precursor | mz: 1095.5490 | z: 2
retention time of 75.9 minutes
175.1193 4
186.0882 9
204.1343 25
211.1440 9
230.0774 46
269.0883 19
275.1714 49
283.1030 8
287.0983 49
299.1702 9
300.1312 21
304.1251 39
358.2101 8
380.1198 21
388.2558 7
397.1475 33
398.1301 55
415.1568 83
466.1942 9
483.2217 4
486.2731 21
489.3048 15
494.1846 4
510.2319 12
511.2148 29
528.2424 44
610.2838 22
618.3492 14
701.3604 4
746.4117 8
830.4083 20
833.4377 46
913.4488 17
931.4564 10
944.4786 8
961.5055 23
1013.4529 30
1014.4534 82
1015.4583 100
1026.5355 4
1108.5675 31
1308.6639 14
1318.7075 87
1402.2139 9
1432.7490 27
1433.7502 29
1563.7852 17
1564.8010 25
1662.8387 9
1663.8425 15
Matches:
* DNGQIVMNPLFQSQETIAGK	confident, 99%
Modifications: none; Matched intensity: 71%; Backbone bonds with an ion: 16 of 19; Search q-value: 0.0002; Protein match: Vacuolar protein sorting-associated protein 26A (VPS26A, Q9FJD0); Protein positions: 32-51; Observed mass: 2189.083 Da; Residues whose order the peaks leave open: D1-N2, P9-L10, G19-K20
Annotation: 204.1343 [y2] | 275.1714 [y3] | 388.2558 [y4] | 489.3048 [y5] | 618.3492 [y6] | 746.4117 [y7] | 833.4377 [y8] | 961.5055 [y9] | 1108.5675 [y10] | 1318.7075 [y12] | 1432.7490 [y13] | 1563.7852 [y14] | 1662.8387 [y15] | 230.0774 [b2] | 287.0983 [b3] | 415.1568 [b4] | 528.2424 [b5] | 944.4786 [y9-NH3] | 269.0883 [b3-H2O] | 397.1475 [b4-H2O] | 398.1301 [b4-NH3] | 510.2319 [b5-H2O] | 511.2148 [b5-NH3] | 610.2838 [b6-NH3] | 186.0882 [internal GQ] | 211.1440 [internal PL] | 299.1702 [internal GQI] | 300.1312 [internal NGQ] | 358.2101 [internal PLF] | 486.2731 [internal PLFQ] | 701.3604 [internal PLFQSQ] | 1433.7502 [y13 M+1] | 1564.8010 [y14 M+1] | 1663.8425 [y15 M+1]

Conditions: Species of origin: Arabidopsis thaliana. Sample details: strain: Col-0; material: roots; treatment: naphthyl acetic acid; dose: 5 µM; time: 3 days after treatment (17 days growth); medium: 0.3x Murashige and Skoog, 1% sucrose, liquid; extract: anti-GFP co-immunoprecipitation of crosslinked microsomes. The protein sample was treated with trypsin for digestion. For these measurements the instrument was Q Exactive.